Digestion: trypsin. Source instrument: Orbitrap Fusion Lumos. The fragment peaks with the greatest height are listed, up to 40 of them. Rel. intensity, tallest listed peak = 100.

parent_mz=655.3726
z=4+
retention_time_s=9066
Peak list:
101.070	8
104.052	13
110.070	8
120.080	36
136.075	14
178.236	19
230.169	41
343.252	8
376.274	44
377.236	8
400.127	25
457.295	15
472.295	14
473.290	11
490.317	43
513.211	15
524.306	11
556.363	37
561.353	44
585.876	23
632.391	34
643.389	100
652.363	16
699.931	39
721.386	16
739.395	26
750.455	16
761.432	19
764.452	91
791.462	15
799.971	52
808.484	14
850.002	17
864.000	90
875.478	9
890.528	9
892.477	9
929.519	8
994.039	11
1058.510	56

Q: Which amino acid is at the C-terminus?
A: Lysine, i.e. K.

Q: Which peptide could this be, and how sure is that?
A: (tmt)-LEIDLK(tmt)DLEAQMEAANK(tmt)
P(correct): 99%

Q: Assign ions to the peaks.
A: 643.389 is b7++ | 764.452 is b9++ | 864.000 is b11++ | 799.971 is b10++ | 561.353 is y3 | 376.274 is y1 | 490.317 is y2 | 230.169 is cleaved tag | 699.931 is b8++ | 632.391 is y4 | 585.876 is b6++ | 761.432 is y5 | 791.462 is b10-NH3++ | 472.295 is b2 | 104.052 is imm. M | 473.290 is y2-NH3 | 994.039 is b13++ | 892.477 is y6 | 101.070 is imm. Q | 343.252 is b1 | 929.519 is b12++

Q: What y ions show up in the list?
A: y1, y2, y3, y4, y5 and y6.

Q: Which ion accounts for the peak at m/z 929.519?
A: That peak, m/z 929.519, is b12++: the first 12 residues (LEIDLKDLEAQM), charge 2+.

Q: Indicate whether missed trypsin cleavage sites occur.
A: Total missed: 1 (after K6).

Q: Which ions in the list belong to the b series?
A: b1, b2, b6, b7, b8, b9, b10, b11, b12 and b13.